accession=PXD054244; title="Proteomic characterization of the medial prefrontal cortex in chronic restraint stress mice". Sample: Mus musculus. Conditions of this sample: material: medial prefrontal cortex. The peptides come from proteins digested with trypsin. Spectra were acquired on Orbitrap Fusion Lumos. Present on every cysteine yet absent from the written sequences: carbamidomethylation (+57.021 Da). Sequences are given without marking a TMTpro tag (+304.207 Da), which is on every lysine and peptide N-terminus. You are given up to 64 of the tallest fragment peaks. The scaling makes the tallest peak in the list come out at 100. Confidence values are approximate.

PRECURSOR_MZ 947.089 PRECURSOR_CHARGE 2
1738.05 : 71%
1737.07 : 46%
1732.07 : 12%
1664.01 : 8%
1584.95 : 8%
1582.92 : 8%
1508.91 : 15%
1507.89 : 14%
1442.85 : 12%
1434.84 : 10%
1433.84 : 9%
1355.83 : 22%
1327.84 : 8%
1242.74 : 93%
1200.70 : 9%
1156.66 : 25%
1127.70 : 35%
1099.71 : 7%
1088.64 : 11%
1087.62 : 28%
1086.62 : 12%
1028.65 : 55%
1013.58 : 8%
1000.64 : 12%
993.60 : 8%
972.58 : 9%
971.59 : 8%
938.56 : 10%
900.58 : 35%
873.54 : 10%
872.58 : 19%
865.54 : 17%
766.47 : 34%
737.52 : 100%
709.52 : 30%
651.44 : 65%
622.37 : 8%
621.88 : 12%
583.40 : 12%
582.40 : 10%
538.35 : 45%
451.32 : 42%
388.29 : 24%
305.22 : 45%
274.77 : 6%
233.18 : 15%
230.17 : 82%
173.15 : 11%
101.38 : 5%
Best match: KYQVDLSK
Conf.: 0.99
Other candidates: none close
Modifications: only the fixed ones
Formula: C68[13C]21H148N14[15N]6O23
Intensity explained: 60%
Bond coverage: 7 of 7
Species: Mus musculus
Annotation:
305.22	intact tag
451.32	y1
538.35	y2
621.88	b5++
651.44	y3
709.52	a1
737.52	b1
766.47	y4
865.54	y5
872.58	a2
900.58	b2
938.56	precursor-NH3++
993.60	y6
1000.64	a3
1028.65	b3
1099.71	a4
1127.70	b4
1156.66	y7
1242.74	b5
1355.83	b6
1442.85	b7